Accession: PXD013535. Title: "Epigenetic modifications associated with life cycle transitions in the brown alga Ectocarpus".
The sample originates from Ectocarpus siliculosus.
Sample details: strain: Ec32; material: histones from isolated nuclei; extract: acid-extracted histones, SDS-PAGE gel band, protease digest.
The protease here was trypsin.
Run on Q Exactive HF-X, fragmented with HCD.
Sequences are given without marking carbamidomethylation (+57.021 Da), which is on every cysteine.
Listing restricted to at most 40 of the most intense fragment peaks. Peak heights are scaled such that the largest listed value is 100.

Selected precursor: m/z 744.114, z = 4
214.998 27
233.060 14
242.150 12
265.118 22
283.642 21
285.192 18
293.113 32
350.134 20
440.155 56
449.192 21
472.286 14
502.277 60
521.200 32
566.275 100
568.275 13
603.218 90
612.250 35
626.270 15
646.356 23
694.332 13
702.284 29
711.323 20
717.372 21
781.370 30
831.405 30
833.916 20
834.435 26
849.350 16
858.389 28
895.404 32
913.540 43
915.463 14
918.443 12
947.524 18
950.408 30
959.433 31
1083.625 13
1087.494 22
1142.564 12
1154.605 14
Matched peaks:
ion	m/z
y4	566.275
y4^2	283.642
y5 +Q	694.332
y6 +S	781.370
y7 +N	895.404
y4-CH4SO	502.277
y6-CH4SO	717.372
y7-CH4SO	831.405
Candidates:
1. VVYEGLTGGLDFLKDDENINSQPFM[Oxidation]R	toss-up
Measured neutral mass: 2972.427 Da